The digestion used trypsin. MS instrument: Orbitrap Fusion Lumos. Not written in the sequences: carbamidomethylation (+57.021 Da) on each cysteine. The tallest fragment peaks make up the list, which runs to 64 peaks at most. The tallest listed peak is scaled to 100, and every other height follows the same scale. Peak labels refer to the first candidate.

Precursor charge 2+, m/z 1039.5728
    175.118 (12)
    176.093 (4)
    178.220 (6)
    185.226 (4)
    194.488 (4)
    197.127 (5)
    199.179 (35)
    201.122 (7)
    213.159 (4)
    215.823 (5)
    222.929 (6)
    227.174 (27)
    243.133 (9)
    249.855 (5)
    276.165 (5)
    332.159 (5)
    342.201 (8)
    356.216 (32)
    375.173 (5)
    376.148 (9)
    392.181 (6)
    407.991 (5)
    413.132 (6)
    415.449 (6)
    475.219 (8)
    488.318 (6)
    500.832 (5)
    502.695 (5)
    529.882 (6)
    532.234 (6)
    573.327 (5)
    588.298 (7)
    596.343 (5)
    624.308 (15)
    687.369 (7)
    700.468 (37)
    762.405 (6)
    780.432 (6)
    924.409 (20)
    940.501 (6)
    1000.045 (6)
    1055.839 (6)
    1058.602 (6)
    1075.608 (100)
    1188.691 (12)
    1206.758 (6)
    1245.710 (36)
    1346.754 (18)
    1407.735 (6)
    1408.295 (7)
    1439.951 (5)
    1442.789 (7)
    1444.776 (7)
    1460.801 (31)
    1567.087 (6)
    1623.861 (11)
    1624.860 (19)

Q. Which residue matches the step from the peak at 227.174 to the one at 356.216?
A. The gap comes to 129.042. The residue that fits is glutamate (E), residue mass 129.043.

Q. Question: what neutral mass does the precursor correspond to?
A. Subtract 1.00728 from the m/z and multiply the result by 2: 2077.131 Da.

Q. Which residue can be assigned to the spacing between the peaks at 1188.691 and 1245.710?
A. The interval measures 57.019 and matches glycine (G), residue mass 57.021.

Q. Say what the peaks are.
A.
mz,ion
175.118,y1 +R
276.165,y2 +T
488.318,y4 +VI
700.468,y6 +VI
1075.608,y9 +PYD
1188.691,y10 +I
1245.710,y11 +G
1346.754,y12 +T
1460.801,y13 +N
1623.861,y14 +Y
227.174,b2 +LI
356.216,b3 +E
1442.789,y13-H2O
199.179,a2
213.159,internal-VI
243.133,internal-IE
342.201,internal-IEV
376.148,internal-PYD
392.181,internal-EVY
475.219,internal-PYDV
588.298,internal-PYDVI
687.369,internal-PYDVIV
1624.860,y14 isotope

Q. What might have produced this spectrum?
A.
  LIEVYNTGIPYDVIVITR: 99%